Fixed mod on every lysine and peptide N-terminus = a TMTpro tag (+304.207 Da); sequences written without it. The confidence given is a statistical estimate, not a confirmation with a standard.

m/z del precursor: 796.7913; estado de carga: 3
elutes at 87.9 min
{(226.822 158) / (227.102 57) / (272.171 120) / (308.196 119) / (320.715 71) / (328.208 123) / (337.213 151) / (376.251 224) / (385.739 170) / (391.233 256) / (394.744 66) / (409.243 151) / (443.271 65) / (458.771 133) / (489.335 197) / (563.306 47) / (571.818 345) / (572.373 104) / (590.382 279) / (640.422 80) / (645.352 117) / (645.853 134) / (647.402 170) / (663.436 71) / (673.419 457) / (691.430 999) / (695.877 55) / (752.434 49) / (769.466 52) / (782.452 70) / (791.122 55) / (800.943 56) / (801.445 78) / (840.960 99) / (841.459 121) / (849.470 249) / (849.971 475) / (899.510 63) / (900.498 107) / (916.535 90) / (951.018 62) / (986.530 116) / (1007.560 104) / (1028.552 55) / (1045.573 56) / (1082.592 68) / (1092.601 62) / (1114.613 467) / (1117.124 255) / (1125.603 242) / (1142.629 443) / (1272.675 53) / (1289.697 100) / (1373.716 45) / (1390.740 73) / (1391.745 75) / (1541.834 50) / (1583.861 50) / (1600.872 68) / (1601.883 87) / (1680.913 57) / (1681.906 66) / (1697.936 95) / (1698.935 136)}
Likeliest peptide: ALTTPPLTFPEFEVLRPR (99%)
Matched intensity: 72%
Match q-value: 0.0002
Precursor neutral mass: 2387.352 Da
Residues the ladder does not order: P6-L7, V14-R16, P17-R18
Identified fragments: y2 at 272.171, y5 at 640.422, y5++ at 320.715, y6 at 769.466, y7 at 916.535, y7++ at 458.771, y8 at 1045.573, y9 at 1142.629, y9++ at 571.818, y10 at 1289.697, y10++ at 645.352, y11 at 1390.740, y11++ at 695.877, y13 at 1600.872, y13++ at 800.943, y14 at 1697.936, y14++ at 849.470, b1 at 376.251, b2 at 489.335, b3 at 590.382, b4 at 691.430, y7-NH3 at 899.510, y8-NH3 at 1028.552, y9-NH3 at 1125.603, y9-NH3++ at 563.306, y10-NH3 at 1272.675, y11-NH3 at 1373.716, y13-NH3 at 1583.861, y14-NH3 at 1680.913, y14-NH3++ at 840.960, b3-H2O at 572.373, b4-H2O at 673.419, b12-H2O at 1601.883, a4 at 663.436, int PE at 227.102, int PPL at 308.196, int TPPL at 409.243, y10++ isotope at 645.853, y13++ isotope at 801.445, y14-NH3++ isotope at 841.459, y14++ isotope at 849.971, y11 isotope at 1391.745, y14-NH3 isotope at 1681.906, y14 isotope at 1698.935

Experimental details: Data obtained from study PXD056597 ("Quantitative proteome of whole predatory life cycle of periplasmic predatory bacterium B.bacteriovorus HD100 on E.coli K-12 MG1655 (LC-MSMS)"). Biological source: Bdellovibrio bacteriovorus HD100. Sample conditions: strain: HD100 and K-12 MG1655; material: cell pellet; genotype: wild type; medium: Ca/HEPES buffer. Digestion was done with trypsin. These spectra were measured on Orbitrap Fusion Lumos.